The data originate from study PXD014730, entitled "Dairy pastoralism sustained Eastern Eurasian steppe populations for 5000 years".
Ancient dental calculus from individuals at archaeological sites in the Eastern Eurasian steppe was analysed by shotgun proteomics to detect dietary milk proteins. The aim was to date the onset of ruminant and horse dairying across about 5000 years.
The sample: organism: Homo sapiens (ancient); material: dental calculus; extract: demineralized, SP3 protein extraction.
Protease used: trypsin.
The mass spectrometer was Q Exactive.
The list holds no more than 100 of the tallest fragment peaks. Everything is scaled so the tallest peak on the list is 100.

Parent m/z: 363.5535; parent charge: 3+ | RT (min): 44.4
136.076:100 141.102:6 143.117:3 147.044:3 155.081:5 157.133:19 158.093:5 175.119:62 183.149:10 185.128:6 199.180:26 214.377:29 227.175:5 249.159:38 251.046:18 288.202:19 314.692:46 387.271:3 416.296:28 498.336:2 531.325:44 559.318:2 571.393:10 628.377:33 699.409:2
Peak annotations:
ion	m/z
y1+	175.119
y2+	288.202
y3+	416.296
y4+	531.325
y5+	628.377
y5++	314.692
y6+	699.409
y1-NH3+	158.093
a2+	249.159
int(IA-CO)	157.133
int(IA)	185.128
int(II-CO)	199.180
int(II)	227.175
immonium Y	136.076
Assignment: YIIAPN[Deamidated]KLR (confidence 0.98)
PTMs: deamidation on N6
Matched intensity: 82%
Cleavages seen: 6 of 8
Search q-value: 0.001
Order taken from the database: Y1-I3